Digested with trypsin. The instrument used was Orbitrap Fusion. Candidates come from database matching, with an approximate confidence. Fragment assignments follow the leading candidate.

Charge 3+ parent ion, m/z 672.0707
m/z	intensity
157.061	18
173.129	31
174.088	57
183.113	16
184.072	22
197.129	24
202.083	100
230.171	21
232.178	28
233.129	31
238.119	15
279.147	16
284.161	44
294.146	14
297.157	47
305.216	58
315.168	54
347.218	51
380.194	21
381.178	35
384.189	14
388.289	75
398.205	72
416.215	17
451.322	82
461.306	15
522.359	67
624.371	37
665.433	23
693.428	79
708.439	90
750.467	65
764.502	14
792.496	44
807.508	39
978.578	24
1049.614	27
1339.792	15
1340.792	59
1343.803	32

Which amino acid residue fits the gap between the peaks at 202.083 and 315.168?
The difference is 113.085, which corresponds to leucine or isoleucine (L/I), residue mass 113.084.

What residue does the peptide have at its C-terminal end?
Lysine (K).

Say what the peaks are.
mz,ion
174.088,a2+
184.072,b2-H2O+
197.129,internal VP
202.083,b2+
297.157,b3-H2O+
305.216,intact tag
315.168,b3+
398.205,b4-H2O+
416.215,b4+
451.322,y1+
522.359,y2+
693.428,y6-NH3++
708.439,y3+
750.467,y7++
792.496,internal VPYK[+304.2071]
807.508,y4+
978.578,internal PYK[+304.2071]VW
1049.614,internal PYK[+304.2071]VWA

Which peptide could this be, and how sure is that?
  NSITVPYK[+304.2071]VWAK[+304.2071], 99%